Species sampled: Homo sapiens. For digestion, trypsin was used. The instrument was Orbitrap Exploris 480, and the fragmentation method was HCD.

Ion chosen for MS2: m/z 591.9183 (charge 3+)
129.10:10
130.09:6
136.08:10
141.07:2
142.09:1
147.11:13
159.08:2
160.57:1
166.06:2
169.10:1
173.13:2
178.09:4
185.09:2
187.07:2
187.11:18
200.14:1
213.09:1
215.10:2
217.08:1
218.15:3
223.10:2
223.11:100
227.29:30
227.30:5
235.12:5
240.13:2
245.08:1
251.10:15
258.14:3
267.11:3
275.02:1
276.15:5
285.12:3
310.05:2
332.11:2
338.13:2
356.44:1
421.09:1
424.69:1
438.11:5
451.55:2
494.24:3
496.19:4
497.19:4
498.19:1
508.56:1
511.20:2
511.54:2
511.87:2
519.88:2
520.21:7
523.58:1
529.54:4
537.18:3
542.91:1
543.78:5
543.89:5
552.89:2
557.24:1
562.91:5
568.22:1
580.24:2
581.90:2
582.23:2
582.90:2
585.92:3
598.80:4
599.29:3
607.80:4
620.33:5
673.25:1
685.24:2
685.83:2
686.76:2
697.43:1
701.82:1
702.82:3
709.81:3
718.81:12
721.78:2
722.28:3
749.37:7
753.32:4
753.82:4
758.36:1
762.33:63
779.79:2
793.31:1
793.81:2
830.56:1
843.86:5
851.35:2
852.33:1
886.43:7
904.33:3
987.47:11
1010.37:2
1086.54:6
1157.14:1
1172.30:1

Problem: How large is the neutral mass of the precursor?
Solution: 1772.733 Da. Working: subtract the proton mass 1.00728 from the m/z, then multiply by 3.

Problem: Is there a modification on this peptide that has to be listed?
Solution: Yes. Reportable: cysteinylation on C4.

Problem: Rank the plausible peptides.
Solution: SYSC[Cysteinyl]QVTHEGSTVEK
Confidence: 90%
Close rivals: none close

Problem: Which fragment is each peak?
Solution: y1-H2O+ at 129.10; y1-NH3+ at 130.09; imm Y at 136.08; y1+ at 147.11; int(EG-CO) at 159.08; int(EG) at 187.07; a2+ at 223.11; b2+ at 251.10; y2-H2O+ at 258.14; int(HE) at 267.11; y2+ at 276.15; int(SC[Cysteinyl]) at 310.05; b3+ at 338.13; int(SC[Cysteinyl]Q) at 438.11; y9++ at 494.24; y13+++ at 508.56; int(SC[Cysteinyl]QV) at 537.18; y10++ at 543.78; y14+++ at 562.91; parent-H2O+++ at 585.92; y11-H2O++ at 598.80; y11-NH3++ at 599.29; y11++ at 607.80; y6+ at 620.33; y12-H2O++ at 709.81; y12++ at 718.81; y7+ at 749.37; y13-H2O++ at 753.32; y13-H2O++ iso1 at 753.82; y13++ at 762.33; y14++ at 843.86; y8+ at 886.43; y9+ at 987.47; y10+ at 1086.54